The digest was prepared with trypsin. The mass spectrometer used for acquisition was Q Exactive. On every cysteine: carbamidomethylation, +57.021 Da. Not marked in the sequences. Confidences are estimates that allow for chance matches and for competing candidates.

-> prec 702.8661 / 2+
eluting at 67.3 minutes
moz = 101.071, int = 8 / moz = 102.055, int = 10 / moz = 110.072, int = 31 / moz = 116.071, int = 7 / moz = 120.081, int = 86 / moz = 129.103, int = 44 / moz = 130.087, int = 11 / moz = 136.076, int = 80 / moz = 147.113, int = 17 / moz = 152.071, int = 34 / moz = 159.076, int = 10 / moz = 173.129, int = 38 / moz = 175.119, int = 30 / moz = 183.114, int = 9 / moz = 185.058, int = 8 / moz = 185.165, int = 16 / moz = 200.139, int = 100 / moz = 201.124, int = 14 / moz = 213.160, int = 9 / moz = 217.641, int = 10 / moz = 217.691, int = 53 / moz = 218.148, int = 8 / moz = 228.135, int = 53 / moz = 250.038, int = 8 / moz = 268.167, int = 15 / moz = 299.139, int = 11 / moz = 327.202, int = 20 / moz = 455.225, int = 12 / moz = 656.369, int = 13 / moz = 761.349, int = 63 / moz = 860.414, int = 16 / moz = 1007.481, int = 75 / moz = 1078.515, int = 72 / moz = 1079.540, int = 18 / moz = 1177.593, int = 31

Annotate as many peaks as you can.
{"200.139": "a2", "120.081": "F immonium", "1007.481": "y9", "1078.515": "y10", "761.349": "y7", "228.135": "b2", "1177.593": "y11", "175.119": "y1", "327.202": "b3", "185.165": "int. LV-CO", "860.414": "y8", "102.055": "E immonium", "213.160": "int. LV", "101.071": "Q immonium"}

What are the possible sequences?
NLVAFVSQEAGNR
Reliability: firm

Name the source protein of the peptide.
Proteasome assembly chaperone 3 (Psmg3, Q9CZH3), residues 81 to 93.

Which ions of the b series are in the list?
b2 and b3.

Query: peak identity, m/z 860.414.
At m/z 860.414 the ion is y8, which denotes the last 8 residues (VSQEAGNR), charge 1+.